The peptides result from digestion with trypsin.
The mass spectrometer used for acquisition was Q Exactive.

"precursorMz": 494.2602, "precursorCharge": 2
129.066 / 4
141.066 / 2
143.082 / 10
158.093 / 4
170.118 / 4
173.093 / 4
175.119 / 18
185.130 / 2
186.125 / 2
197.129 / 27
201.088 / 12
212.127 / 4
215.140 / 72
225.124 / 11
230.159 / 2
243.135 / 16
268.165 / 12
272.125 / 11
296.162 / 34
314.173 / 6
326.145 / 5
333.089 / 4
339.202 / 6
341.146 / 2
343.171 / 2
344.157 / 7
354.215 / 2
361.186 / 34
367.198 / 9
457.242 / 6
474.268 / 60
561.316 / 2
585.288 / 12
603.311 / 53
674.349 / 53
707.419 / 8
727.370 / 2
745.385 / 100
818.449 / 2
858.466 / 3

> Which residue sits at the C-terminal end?
Arginine (R).

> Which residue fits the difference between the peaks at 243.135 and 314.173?
Delta = 71.038; match: alanine (A) (residue mass 71.037).

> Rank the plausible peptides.
ELAAELGER [99%]

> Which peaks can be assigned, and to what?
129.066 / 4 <?>
141.066 / 2 <?>
143.082 / 10 <internal AA>
158.093 / 4 <y1-NH3>
170.118 / 4 <?>
173.093 / 4 <internal AE-CO>
175.119 / 18 <y1>
185.130 / 2 <internal LA>
186.125 / 2 <?>
197.129 / 27 <?>
201.088 / 12 <internal AE>
212.127 / 4 <?>
215.140 / 72 <a2>
225.124 / 11 <b2-H2O>
230.159 / 2 <?>
243.135 / 16 <b2>
268.165 / 12 <?>
272.125 / 11 <internal AAE>
296.162 / 34 <b3-H2O>
314.173 / 6 <b3>
326.145 / 5 <?>
333.089 / 4 <?>
339.202 / 6 <?>
341.146 / 2 <?>
343.171 / 2 <y3-H2O>
344.157 / 7 <y3-NH3>
354.215 / 2 <?>
361.186 / 34 <y3>
367.198 / 9 <b4-H2O>
457.242 / 6 <y4-NH3>
474.268 / 60 <y4>
561.316 / 2 <?>
585.288 / 12 <?>
603.311 / 53 <y5>
674.349 / 53 <y6>
707.419 / 8 <?>
727.370 / 2 <y7-H2O>
745.385 / 100 <y7>
818.449 / 2 <?>
858.466 / 3 <y8>

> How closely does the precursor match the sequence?
The calculated m/z equals 494.2589; accordingly, the error equals +2.6 ppm.

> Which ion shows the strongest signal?
At m/z 745.385 the ion is y7, which denotes the last 7 residues (AAELGER), charge 1+.

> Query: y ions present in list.
y1, y3, y4, y5, y6, y7 and y8.